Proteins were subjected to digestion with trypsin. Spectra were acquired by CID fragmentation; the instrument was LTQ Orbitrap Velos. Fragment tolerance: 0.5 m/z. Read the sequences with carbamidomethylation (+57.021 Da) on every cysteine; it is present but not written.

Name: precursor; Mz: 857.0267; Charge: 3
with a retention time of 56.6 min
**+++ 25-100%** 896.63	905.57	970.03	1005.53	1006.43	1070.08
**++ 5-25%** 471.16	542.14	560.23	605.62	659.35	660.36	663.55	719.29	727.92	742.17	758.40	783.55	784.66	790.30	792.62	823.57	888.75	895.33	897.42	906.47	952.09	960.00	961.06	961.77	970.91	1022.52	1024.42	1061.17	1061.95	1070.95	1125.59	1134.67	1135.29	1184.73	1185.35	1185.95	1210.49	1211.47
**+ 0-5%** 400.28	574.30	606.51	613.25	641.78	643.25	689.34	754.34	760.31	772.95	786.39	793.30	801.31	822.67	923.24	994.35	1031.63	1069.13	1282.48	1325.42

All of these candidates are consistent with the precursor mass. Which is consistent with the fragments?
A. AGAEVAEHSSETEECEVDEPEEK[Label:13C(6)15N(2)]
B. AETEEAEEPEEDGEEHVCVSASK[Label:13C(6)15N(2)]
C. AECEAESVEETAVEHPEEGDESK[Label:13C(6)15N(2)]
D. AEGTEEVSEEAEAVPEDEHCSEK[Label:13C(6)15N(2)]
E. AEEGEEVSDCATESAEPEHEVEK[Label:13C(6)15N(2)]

Option B, AETEEAEEPEEDGEEHVCVSASK[Label:13C(6)15N(2)]. How many b and y ions match? 4 for A, 20 for B, 5 for C, 4 for D and 1 for E.

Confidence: 0.99
Assignments:
y_4 400.28
b_5-H2O 542.14
b_5 560.23
y_11^2+ 605.62
b_6-H2O 613.25
y_6 659.35
y_12^2+ 663.55
y_13^2+ 727.92
b_7-H2O 742.17
y_7 758.40
b_7 760.31
y_8 895.33
y_16^2+ 905.57
y_17-H2O^2+ 961.06
y_17^2+ 970.03
y_18^2+ 1005.53
y_9 1024.42
y_19^2+ 1070.08
y_20-H2O^2+ 1125.59
y_20^2+ 1134.67
y_21^2+ 1185.35
y_11 1210.49
y_11 13C 1211.47
y_12 1325.42